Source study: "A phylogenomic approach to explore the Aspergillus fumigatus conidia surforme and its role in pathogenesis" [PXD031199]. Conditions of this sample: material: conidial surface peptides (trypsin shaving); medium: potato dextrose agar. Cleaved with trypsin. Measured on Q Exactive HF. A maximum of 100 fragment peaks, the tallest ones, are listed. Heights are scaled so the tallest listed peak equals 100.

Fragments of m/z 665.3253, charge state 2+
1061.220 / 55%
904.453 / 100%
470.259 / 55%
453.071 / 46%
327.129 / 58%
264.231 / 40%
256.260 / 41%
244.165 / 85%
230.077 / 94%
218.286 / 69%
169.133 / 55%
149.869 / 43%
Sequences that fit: {"DNPVPEHAPEPK": "90%"}
Modifications: none | Chemical formula: C58H88N16O20 | Share of listed intensity explained: 53% | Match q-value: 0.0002 | Source protein: Extracellular protein, putative (AFUA_6G10930, Q4WM72) | Position in protein: 637-648 | Precursor neutral mass: 1328.636 Da
Fragment ions: 230.077 [b2]; 244.165 [y2]; 327.129 [b3]; 470.259 [y4]; 904.453 [y8]